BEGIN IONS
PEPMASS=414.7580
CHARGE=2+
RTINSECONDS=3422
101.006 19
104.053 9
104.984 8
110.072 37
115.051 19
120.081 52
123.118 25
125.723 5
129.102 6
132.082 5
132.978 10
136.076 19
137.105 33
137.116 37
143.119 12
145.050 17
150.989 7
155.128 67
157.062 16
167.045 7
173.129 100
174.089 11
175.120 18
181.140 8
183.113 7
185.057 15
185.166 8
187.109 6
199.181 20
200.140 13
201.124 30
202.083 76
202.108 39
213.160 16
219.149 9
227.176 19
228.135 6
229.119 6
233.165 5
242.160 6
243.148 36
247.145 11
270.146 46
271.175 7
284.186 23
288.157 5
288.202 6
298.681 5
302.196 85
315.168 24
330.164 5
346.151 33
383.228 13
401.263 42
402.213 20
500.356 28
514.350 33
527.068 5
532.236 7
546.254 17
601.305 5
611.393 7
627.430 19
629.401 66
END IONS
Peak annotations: imm(F) at 120.081; y1-H2O at 137.116; y1 at 155.128; a2 at 174.089; b2-NH3 at 185.057; b2 at 202.083; y2-H2O at 284.186; y2 at 302.196; b3 at 315.168; y3 at 401.263; y4 at 514.350; y5 at 627.430
Leading candidate: SNILVFK[Label:13C(6)15N(2)]
Conf.: 99%
Other candidates: none
Mods: a heavy SILAC label on K7
Precursor mass error: +2.2 ppm
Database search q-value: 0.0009
Species: Homo sapiens

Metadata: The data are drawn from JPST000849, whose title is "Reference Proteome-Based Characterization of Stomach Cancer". Sample organism: Homo sapiens. Cleavage enzyme: trypsin. Measured on Q Exactive (HCD).